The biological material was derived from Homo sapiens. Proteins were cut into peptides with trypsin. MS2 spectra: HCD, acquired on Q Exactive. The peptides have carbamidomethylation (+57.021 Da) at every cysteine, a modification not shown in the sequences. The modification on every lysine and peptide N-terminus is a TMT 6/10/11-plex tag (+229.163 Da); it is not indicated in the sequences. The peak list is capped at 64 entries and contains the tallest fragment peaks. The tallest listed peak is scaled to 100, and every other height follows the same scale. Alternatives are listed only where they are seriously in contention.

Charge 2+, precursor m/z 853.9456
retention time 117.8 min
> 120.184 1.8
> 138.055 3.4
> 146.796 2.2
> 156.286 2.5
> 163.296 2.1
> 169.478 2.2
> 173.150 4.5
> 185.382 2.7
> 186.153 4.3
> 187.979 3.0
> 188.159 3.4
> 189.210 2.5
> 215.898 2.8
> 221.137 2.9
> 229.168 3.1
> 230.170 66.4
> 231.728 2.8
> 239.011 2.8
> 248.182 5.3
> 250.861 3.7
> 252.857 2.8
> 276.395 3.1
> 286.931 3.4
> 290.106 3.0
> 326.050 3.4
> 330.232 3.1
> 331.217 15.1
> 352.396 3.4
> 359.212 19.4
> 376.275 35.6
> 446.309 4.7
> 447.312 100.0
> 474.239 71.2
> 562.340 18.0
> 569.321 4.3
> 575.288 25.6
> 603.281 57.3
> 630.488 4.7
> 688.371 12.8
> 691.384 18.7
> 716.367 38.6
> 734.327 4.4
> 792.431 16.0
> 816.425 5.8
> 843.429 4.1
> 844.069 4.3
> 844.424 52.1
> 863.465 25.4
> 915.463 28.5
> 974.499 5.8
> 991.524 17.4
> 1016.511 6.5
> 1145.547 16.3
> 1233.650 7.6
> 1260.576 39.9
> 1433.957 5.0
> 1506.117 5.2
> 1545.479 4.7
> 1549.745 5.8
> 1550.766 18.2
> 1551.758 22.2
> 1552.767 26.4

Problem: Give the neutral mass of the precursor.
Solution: In daltons, 1705.877, from (m/z − 1.00728) × 2.

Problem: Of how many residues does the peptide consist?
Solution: 11 residues in total.

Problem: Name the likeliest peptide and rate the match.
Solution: EDELQATEDAK
ID confidence: very high

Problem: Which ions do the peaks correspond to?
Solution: 376.275 (y1), 447.312 (y2), 562.340 (y3), 691.384 (y4), 792.431 (y5), 863.465 (y6), 991.524 (y7), 1233.650 (y9), 359.212 (b1), 474.239 (b2), 603.281 (b3), 716.367 (b4), 844.424 (b5), 915.463 (b6), 1016.511 (b7), 1145.547 (b8), 1260.576 (b9), 974.499 (y7-17), 331.217 (a1), 575.288 (a3), 688.371 (a4), 816.425 (a5), 230.170 (tag ion)